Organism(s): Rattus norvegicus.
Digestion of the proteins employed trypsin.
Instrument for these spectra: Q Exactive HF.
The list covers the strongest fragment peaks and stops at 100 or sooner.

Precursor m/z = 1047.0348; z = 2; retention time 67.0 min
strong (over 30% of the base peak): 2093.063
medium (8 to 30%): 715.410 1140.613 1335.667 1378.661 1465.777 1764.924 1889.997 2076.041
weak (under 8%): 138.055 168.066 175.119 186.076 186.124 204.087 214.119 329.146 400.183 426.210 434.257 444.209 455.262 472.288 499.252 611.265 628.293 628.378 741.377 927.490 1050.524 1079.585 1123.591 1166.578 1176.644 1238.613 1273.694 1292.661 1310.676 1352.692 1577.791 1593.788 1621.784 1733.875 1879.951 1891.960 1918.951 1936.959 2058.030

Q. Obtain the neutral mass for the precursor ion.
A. The value is 2092.055 Da, the product of (m/z − 1.00728) and 2.

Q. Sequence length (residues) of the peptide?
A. 20 amino acid residues.

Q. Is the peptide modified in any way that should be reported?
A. No, nothing to report.

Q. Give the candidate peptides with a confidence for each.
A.
1. NVDAVEIPDGRPDSGVPSLR	99%

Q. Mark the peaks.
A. 175.119 is y_1 | 472.288 is y_4 | 628.378 is y_6 | 715.410 is y_7 | 927.490 is y_9 | 1140.613 is y_11 | 1352.692 is y_13 | 1465.777 is y_14 | 1764.924 is y_17 | 1879.951 is y_18 | 214.119 is b_2 | 329.146 is b_3 | 400.183 is b_4 | 499.252 is b_5 | 628.293 is b_6 | 741.377 is b_7 | 1166.578 is b_11 | 1378.661 is b_13 | 1621.784 is b_16 | 1918.951 is b_19 | 455.262 is y_4-NH3 | 1123.591 is y_11-NH3 | 1238.613 is y_12-NH3 | 1335.667 is y_13-NH3 | 1577.791 is y_15-NH3 | 611.265 is b_6-NH3 | 186.124 is a_2 | 1593.788 is a_16 | 2093.063 is precursor | 426.210 is internal-PDGR

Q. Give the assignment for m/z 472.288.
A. Ion: y_4. m/z: 472.288. Corresponds to the last 4 residues (PSLR), charge 1+.

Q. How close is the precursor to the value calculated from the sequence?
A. Calc. m/z 1047.0347, error +0.1 ppm.

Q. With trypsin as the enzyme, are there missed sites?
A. Missed sites: 0.

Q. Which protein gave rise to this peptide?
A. Immunity-related GTPase Q (Irgq, A0ABK0M2S5), residues 151 to 170 (other genes whose proteins hold it: 1).